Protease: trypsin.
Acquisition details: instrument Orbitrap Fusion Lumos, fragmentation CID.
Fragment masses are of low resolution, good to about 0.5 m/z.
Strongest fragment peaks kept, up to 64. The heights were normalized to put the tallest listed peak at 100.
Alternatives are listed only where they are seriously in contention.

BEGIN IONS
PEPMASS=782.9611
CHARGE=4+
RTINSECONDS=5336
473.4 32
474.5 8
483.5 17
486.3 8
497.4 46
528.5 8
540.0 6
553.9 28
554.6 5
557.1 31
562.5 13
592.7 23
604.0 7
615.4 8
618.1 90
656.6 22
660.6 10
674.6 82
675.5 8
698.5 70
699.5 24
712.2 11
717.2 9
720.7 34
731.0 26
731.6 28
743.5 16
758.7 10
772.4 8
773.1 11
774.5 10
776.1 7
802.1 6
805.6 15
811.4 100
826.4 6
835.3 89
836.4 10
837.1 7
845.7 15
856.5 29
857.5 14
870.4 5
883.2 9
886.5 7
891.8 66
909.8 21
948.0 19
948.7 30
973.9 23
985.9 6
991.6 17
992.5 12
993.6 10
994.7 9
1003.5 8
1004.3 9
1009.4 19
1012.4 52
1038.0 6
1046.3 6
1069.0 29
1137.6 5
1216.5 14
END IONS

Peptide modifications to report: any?
Yes. Modification(s): a TMT 6/10/11-plex tag on the N-terminus, a TMT 6/10/11-plex tag on K17 and a TMT 6/10/11-plex tag on K21.

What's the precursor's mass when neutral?
From (m/z − 1.00728) × 4 we get 3127.815 Da.

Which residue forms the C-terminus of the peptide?
K = lysine.

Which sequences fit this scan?
(+229.16)-QQEQLHLQLLTQQQAGK(+229.16)PQPK(+229.16) [99%]

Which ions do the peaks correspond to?
811.4  b17+++
618.1  b8++
835.3  y11++
674.6  b9++
698.5  y4+
891.8  y12++
1012.4  y14++
497.4  b6++
720.7  y9++
473.4  y2+
557.1  y6++ or y11+++
1069.0  y15++
856.5  b5+
553.9  b7++
731.0  b10++
699.5  y4+ 13C
973.9  b14++
592.7  y7++
656.6  y8++
909.8  b13++
1009.4  b15++
948.0  y13++
743.5  b4+
845.7  b12++
1216.5  b17++
857.5  b5+ 13C
758.7  y16+++
528.5  y5++
486.3  b2+
474.5  y2+ 13C
615.4  b3+

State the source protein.
Forkhead box protein P4 (FOXP4, Q8IVH2), residues 149 to 169.